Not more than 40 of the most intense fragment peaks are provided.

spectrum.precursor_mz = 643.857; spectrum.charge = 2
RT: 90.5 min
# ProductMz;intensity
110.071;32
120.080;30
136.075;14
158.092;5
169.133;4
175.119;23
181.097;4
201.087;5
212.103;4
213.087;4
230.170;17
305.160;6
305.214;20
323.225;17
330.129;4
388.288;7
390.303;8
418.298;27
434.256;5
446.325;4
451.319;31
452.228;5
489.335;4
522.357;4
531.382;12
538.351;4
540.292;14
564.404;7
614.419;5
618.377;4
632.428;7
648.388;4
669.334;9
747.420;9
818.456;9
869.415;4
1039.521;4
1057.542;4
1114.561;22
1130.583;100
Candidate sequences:
1. [TMTpro]-LAEEAFFR | very strong
Modified residues: a TMTpro tag on the N-terminus
Chemical formula: C54[13C]7H92N12[15N]2O16
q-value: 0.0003
Precursor neutral mass: 1285.699 Da
Stretches of unproven order: none
Peak annotations: {"immonium F": 120.080, "b1": 418.298, "y1": 175.119, "whole tag": 305.214, "y4": 540.292, "b5": 818.456, "y5": 669.334, "b4": 747.420, "a1": 390.303, "y2-NH3": 305.160, "y1-NH3": 158.092, "y3-NH3": 452.228, "int(AEE)": 330.129, "b3": 618.377, "b2": 489.335, "y7": 869.415}

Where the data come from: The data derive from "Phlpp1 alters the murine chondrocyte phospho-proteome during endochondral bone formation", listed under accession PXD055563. Origin (species): Mus musculus. Sample details: material: chondrocytes; extract: total protein (unenriched); fraction: 03. Digest: trypsin. The instrument used was Orbitrap Fusion Lumos.